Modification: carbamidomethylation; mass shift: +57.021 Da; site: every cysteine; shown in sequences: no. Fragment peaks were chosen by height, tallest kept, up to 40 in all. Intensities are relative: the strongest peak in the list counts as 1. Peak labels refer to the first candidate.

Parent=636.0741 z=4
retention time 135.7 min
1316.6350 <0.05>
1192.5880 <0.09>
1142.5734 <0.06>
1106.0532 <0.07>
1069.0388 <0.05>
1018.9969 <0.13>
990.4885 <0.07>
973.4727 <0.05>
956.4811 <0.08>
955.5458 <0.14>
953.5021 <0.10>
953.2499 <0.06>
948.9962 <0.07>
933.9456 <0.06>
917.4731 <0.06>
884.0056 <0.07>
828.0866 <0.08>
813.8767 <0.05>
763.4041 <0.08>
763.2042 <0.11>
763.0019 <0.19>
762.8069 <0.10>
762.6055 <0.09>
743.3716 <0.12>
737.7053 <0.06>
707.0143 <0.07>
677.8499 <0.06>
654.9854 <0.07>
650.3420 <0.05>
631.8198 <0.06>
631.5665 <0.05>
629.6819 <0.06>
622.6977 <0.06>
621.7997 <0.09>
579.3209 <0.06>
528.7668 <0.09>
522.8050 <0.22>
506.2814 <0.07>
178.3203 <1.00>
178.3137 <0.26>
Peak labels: c20++ = 1018.9969, y14++ = 743.3716, b12++ = 621.7997, b10++ = 528.7668, c23++ = 1192.5880, b19+++ = 654.9854, c19++ = 990.4885, z4 = 506.2814, b21+++ = 707.0143, z13++ = 677.8499, y5 = 579.3209, p-H2O++++ 13C = 631.8198, c18++ = 933.9456, c13 = 1316.6350, p-H2O++++ = 631.5665, y12++ = 650.3420, c9-H = 973.4727
Leading candidate: SDLDALRDAVDAGDGHQLLGVFTR - good
Modifications: none
Formula: C108H173N33O38
Calculated monoisotopic mass: 2540.2619 Da
Precursor mass error: +2.1 ppm
Backbone bonds with an ion: 9 of 23
Order not shown by the fragments: S1-V10, D14-L18, F22-T23

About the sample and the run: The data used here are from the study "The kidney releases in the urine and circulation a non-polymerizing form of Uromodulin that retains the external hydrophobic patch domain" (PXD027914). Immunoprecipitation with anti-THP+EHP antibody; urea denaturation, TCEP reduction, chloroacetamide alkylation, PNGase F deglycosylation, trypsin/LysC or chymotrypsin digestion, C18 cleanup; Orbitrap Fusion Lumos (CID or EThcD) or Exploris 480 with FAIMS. Experimental condition: organism: Homo sapiens; method: Orbitrap Fusion Lumos, trypsin digest, EThcD. The digestion used trypsin. These are EThcD spectra.